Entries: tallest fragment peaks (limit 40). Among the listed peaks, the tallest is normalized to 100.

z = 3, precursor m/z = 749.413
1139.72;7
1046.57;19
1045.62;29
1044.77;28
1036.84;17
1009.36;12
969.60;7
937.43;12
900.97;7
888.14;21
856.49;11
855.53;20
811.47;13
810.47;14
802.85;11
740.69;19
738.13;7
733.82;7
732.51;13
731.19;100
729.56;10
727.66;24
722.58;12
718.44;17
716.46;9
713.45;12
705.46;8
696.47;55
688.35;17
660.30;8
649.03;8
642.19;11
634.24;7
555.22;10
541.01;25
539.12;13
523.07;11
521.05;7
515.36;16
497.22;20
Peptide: (+229.16)-SEK(+229.16)PESC(+57.02)DNVK(+42.01)VVVR
Probability correct: 99%
PTMs: a TMT 6/10/11-plex tag on the N-terminus, a TMT 6/10/11-plex tag on K3, carbamidomethylation on C7 and acetylation on K11; Monoisotopic mass: 2245.2142 Da; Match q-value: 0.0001; Neutral mass: 2245.217 Da
Fragment assignments: {"b(8)++": 696.47, "b(11)++": 888.14, "y(7)+": 855.53, "b(14)++": 1036.84, "b(5)++": 515.36, "b(12)++": 937.43, "y(12)++": 722.58, "y(7)+ isotope": 856.49, "b(10)++": 802.85, "y(5)+": 642.19, "y(13)++": 900.97}

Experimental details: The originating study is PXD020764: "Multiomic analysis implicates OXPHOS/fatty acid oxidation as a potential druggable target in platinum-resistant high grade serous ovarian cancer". The sample was taken from Homo sapiens. Sample conditions: material: cells; health: high grade serous ovarian cancer; extract: acetyl-lysine peptide enrichment (acetylome); multiplexed conditions: cell line pairs (platinum-sensitive and resistant), carboplatin 8 h, 24 h or vehicle, plus bridge channel. The enzyme used for digestion was trypsin. Instrument: Orbitrap Fusion (fragmentation by CID). Low-resolution MS/MS; allow 0.5 m/z on fragment masses.